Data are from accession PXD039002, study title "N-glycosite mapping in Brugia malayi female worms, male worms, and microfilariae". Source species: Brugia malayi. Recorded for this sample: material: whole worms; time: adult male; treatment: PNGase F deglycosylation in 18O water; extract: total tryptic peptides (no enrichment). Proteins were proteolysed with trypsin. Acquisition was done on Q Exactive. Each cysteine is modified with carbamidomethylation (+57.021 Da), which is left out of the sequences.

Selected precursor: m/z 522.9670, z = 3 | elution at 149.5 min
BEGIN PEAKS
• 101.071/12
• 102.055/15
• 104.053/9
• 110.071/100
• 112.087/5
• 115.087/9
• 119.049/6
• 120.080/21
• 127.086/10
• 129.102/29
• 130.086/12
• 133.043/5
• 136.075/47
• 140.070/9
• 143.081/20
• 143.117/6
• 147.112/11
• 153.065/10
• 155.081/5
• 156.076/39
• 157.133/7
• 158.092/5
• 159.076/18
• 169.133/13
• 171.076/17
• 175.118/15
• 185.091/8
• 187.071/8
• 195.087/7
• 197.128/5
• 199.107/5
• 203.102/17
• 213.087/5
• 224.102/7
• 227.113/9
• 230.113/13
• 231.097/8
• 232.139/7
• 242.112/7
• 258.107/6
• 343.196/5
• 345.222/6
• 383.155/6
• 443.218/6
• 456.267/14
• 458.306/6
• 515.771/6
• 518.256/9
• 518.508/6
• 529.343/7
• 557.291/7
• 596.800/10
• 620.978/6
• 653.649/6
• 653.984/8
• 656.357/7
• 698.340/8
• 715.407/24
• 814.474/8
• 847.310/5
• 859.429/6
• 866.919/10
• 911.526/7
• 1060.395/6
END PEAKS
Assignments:
102.055  immonium E
112.087  immonium R-NH3
158.092  y1-NH3
159.076  b2
175.118  y1
230.113  b3
232.139  y2
343.196  b4
345.222  y3
456.267  y9(2+)
458.306  y4
529.343  y5
557.291  b6
656.357  b7
715.407  y7
814.474  y8
911.526  y9
Peptide call: TGAIVDVPVGEALLGR
Reliability: almost certain, 99%
Molecular formula: C69H119N19O22
Calculated mass: 1565.8777 Da
Matched intensity: 23%
Bonds covered: 12 of 15
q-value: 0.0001
Source protein: ATP synthase subunit alpha (Bm13837, A0A0K0IZ73)
Residues: 117-132
Protein's organism: Brugia malayi
Measured neutral mass: 1565.879 Da